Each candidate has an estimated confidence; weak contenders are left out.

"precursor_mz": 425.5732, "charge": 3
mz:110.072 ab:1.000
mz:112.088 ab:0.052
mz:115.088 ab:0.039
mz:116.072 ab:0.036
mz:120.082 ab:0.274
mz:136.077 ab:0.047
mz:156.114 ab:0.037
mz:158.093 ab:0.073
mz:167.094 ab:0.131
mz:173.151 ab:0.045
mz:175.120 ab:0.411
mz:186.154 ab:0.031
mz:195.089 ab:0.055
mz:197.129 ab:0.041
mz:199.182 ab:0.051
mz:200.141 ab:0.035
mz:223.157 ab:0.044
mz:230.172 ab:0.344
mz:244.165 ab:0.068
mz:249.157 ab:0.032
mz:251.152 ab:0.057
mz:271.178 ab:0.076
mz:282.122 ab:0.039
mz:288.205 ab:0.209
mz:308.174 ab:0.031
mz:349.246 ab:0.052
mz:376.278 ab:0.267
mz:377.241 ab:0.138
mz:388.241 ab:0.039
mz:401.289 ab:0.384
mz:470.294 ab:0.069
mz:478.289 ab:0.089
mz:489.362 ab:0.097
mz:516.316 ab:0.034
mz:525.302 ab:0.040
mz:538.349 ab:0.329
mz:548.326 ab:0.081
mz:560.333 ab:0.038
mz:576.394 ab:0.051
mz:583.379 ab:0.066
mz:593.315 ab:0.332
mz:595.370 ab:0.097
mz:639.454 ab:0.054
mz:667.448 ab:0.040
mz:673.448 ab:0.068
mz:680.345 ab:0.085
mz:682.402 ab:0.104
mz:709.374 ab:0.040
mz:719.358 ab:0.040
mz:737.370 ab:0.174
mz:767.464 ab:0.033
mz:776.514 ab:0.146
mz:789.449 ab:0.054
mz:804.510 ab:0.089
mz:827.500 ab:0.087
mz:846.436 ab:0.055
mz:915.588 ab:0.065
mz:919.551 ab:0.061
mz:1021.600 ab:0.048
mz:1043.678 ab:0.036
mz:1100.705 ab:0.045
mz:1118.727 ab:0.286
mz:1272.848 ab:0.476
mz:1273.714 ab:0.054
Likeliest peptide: [+229.1629]-FTDSGHLLR
P(correct): 99%
PTMs: a TMT 6/10/11-plex tag on the N-terminus
Monoisotopic mass: 1273.6982 Da
Precursor mass error: -0.3 ppm
Intensity explained: 61%
Backbone bonds with an ion: 8 of 8
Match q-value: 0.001
Protein match: CpaF family protein (cpaF2, Q0K4T6)
Protein positions: 127-135
Taxon: Cupriavidus necator
Observed mass: 1273.698 Da
Peak labels:
mz:110.072 ab:1.000 = Imm-H
mz:112.088 ab:0.052 = Imm-R-NH3
mz:115.088 ab:0.039 = unknown
mz:116.072 ab:0.036 = unknown
mz:120.082 ab:0.274 = Imm-F
mz:136.077 ab:0.047 = unknown
mz:156.114 ab:0.037 = unknown
mz:158.093 ab:0.073 = y1-NH3
mz:167.094 ab:0.131 = int(GH-CO)
mz:173.151 ab:0.045 = unknown
mz:175.120 ab:0.411 = y1
mz:186.154 ab:0.031 = unknown
mz:195.089 ab:0.055 = int(GH)
mz:197.129 ab:0.041 = unknown
mz:199.182 ab:0.051 = unknown
mz:200.141 ab:0.035 = unknown
mz:223.157 ab:0.044 = int(HL-CO)
mz:230.172 ab:0.344 = cleaved tag
mz:244.165 ab:0.068 = unknown
mz:249.157 ab:0.032 = unknown
mz:251.152 ab:0.057 = int(HL)
mz:271.178 ab:0.076 = y2-NH3
mz:282.122 ab:0.039 = int(SGH)
mz:288.205 ab:0.209 = y2
mz:308.174 ab:0.031 = int(GHL)
mz:349.246 ab:0.052 = a1
mz:376.278 ab:0.267 = unknown
mz:377.241 ab:0.138 = b1
mz:388.241 ab:0.039 = unknown
mz:401.289 ab:0.384 = y3
mz:470.294 ab:0.069 = unknown
mz:478.289 ab:0.089 = b2
mz:489.362 ab:0.097 = unknown
mz:516.316 ab:0.034 = unknown
mz:525.302 ab:0.040 = unknown
mz:538.349 ab:0.329 = y4
mz:548.326 ab:0.081 = unknown
mz:560.333 ab:0.038 = unknown
mz:576.394 ab:0.051 = unknown
mz:583.379 ab:0.066 = unknown
mz:593.315 ab:0.332 = b3
mz:595.370 ab:0.097 = y5
mz:639.454 ab:0.054 = unknown
mz:667.448 ab:0.040 = unknown
mz:673.448 ab:0.068 = unknown
mz:680.345 ab:0.085 = b4
mz:682.402 ab:0.104 = y6
mz:709.374 ab:0.040 = a5
mz:719.358 ab:0.040 = b5-H2O
mz:737.370 ab:0.174 = b5
mz:767.464 ab:0.033 = unknown
mz:776.514 ab:0.146 = unknown
mz:789.449 ab:0.054 = unknown
mz:804.510 ab:0.089 = unknown
mz:827.500 ab:0.087 = unknown
mz:846.436 ab:0.055 = unknown
mz:915.588 ab:0.065 = unknown
mz:919.551 ab:0.061 = unknown
mz:1021.600 ab:0.048 = unknown
mz:1043.678 ab:0.036 = unknown
mz:1100.705 ab:0.045 = unknown
mz:1118.727 ab:0.286 = unknown
mz:1272.848 ab:0.476 = unknown
mz:1273.714 ab:0.054 = unknown

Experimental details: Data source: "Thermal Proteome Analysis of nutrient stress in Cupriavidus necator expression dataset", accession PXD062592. Species sampled: Cupriavidus necator H16. Recorded for this sample: strain: H16; material: cells. Proteins were cut into peptides with trypsin. Spectra were acquired on Q Exactive. Processing: isotope clusters collapsed and converted to charge 1; other peaks left as measured.